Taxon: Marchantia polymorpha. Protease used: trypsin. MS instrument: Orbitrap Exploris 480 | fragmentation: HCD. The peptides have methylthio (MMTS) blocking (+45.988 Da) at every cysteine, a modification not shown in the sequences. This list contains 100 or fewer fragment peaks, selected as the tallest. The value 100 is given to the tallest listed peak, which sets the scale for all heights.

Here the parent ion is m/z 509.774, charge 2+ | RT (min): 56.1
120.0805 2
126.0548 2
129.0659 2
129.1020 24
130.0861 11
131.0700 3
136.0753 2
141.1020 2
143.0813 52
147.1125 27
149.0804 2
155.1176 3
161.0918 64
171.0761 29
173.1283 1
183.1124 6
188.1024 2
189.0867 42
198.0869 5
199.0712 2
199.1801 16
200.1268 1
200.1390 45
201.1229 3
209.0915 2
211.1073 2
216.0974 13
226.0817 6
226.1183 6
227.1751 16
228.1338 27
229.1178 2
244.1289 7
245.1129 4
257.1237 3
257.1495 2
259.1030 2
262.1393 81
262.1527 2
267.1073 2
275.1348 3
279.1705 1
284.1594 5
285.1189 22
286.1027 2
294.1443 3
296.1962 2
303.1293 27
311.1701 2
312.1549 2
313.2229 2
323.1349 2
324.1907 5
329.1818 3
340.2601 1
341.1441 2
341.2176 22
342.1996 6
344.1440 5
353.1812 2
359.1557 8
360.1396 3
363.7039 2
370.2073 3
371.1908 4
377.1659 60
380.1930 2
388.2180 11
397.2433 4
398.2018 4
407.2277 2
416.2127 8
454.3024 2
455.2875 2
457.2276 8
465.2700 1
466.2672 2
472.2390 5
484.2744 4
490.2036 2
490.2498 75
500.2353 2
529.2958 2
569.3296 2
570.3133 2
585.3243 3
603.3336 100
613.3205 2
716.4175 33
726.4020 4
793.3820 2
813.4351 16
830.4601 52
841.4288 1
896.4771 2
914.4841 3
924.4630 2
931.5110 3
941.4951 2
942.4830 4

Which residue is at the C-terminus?
Lysine (K)

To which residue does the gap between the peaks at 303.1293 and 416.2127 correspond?
The spacing comes out at 113.0834. That corresponds to leucine or isoleucine (L/I), residue mass 113.0841.

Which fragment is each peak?
- 147.1125: y1 +K
- 262.1393: y2 +D
- 377.1659: y3 +D
- 490.2498: y4 +L
- 603.3336: y5 +L
- 716.4175: y6 +I
- 830.4601: y7 +N
- 931.5110: y8 +T
- 189.0867: b2 +ST
- 303.1293: b3 +N
- 416.2127: b4 +I
- 529.2958: b5 +L
- 129.1020: y1-H2O
- 130.0861: y1-NH3
- 244.1289: y2-H2O
- 245.1129: y2-NH3
- 359.1557: y3-H2O
- 360.1396: y3-NH3
- 472.2390: y4-H2O
- 585.3243: y5-H2O
- 813.4351: y7-NH3
- 914.4841: y8-NH3
- 171.0761: b2-H2O
- 285.1189: b3-H2O
- 286.1027: b3-NH3
- 398.2018: b4-H2O
- 161.0918: a2
- 275.1348: a3
- 388.2180: a4
- 188.1024: internal-TN-CO
- 198.0869: internal-TN-H2O
- 199.1801: internal-IL-CO
- 200.1390: internal-NI-CO
- 201.1229: internal-LD-CO
- 216.0974: internal-TN
- 227.1751: internal-IL
- 228.1338: internal-NI
- 229.1178: internal-LD
- 311.1701: internal-TNI-H2O
- 329.1818: internal-TNI
- 340.2601: internal-ILL
- 341.2176: internal-NIL
- 342.1996: internal-LLD
- 344.1440: internal-LDD
- 454.3024: internal-NILL
- 455.2875: internal-ILLD
- 457.2276: internal-LLDD

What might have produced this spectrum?
#1 STNILLDDK (confident, 99%)

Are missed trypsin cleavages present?
No missed sites.

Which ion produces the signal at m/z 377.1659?
m/z 377.1659 is assigned as y3, that is, the last 3 residues (DDK), charge 1+.

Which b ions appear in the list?
b2, b3, b4 and b5.

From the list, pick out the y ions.
y1, y2, y3, y4, y5, y6, y7 and y8.